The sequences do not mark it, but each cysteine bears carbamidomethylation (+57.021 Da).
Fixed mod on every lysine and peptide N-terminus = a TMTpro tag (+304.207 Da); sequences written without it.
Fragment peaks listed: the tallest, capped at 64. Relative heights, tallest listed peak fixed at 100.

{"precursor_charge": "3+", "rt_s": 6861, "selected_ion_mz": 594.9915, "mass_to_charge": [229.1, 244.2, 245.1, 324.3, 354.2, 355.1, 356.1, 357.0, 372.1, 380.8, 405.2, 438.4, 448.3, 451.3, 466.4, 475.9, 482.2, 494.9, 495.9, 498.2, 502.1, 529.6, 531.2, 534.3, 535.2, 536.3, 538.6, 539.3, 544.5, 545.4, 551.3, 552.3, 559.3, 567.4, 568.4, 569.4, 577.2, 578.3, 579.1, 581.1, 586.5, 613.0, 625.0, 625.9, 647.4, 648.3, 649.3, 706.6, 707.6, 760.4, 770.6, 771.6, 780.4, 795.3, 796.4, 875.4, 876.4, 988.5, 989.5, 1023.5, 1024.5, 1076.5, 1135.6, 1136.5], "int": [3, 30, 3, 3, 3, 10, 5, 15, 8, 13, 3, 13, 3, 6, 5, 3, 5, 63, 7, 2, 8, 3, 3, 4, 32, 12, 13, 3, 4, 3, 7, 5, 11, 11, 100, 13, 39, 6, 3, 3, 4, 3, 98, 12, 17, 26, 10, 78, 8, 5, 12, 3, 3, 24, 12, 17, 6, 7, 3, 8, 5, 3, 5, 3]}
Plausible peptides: {"DNIIDLFLYQPQ": "secure, 99%"}
Modified residues: only the fixed ones
Molecular formula: C77[13C]7H128N16[15N]2O24
Mass error: +0.1 ppm
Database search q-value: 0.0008
Protein match: Eukaryotic translation initiation factor 3 subunit E (EIF3E, P60228)
Position in protein: 230-241
Protein's organism: Homo sapiens
Matched peaks:
- 244.2: y2
- 372.1: y3
- 535.2: y4
- 648.3: y5
- 795.3: y6
- 1023.5: y8
- 534.3: b2
- 647.4: b3
- 760.4: b4
- 380.8: b4(2+)
- 875.4: b5
- 438.4: b5(2+)
- 988.5: b6
- 494.9: b6(2+)
- 1135.6: b7
- 568.4: b7(2+)
- 625.0: b8(2+)
- 706.6: b9(2+)
- 770.6: b10(2+)
- 354.2: y3-18
- 355.1: y3-17
- 559.3: b7-18(2+)
- 536.3: y4 isotope
- 649.3: y5 isotope
- 796.4: y6 isotope
- 876.4: b5 isotope
- 989.5: b6 isotope
- 1024.5: y8 isotope

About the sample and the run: The sample analysed here came from Homo sapiens. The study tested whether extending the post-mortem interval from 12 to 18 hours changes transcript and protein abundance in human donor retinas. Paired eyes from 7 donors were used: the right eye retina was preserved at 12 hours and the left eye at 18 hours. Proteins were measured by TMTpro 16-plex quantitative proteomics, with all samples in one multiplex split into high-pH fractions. Recorded for this sample: material: retina (macular punch inferior to fovea); mixed in multiplex: post-mortem interval 12 h and 18 h, 7 donors; fraction: high pH fraction 30% acetonitrile. Digest: trypsin. The spectra come from Orbitrap Eclipse, and fragmentation was by CID. The fragment scans are low resolution (about ±0.5 m/z).